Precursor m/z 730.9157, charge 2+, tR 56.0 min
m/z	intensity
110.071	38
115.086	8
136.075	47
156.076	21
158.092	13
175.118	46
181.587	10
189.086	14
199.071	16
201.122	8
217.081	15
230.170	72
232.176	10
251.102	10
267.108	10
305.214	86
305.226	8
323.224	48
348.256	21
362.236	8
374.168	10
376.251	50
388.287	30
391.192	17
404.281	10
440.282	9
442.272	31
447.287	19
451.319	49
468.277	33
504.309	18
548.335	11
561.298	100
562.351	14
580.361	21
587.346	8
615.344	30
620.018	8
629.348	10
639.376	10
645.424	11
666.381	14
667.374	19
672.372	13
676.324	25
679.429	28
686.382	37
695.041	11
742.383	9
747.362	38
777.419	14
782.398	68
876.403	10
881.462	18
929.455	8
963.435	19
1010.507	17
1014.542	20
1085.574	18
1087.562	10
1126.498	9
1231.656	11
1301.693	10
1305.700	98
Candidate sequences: {"[+304.2071]-AAGYDVEK[+304.2071]": "almost certain, 99%"}
Mods: a TMTpro tag on the N-terminus and a TMTpro tag on K8 | Calculated monoisotopic mass: 1459.8168 Da | Precursor error: +0.0 ppm | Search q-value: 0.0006 | Specificity: one end was not made by the enzyme | Residues the ladder does not order: none
Peak identities:
mz,ion
136.075,Imm-Y
305.214,intact tag
348.256,a1+
376.251,b1+
447.287,b2+
451.319,y1+
504.309,b3+
562.351,y2-H2O+
580.361,y2+
639.376,a4+
667.374,b4+
679.429,y3+
782.398,b5+
881.462,b6+
1010.507,b7+
1014.542,y6+
1085.574,y7+

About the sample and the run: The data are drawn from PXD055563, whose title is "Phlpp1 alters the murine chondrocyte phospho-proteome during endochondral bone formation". Sample: Mus musculus. Sample conditions: material: chondrocytes; extract: total protein (unenriched); fraction: 12. Peptides were produced with trypsin as the protease. The instrument in this experiment was Orbitrap Fusion Lumos.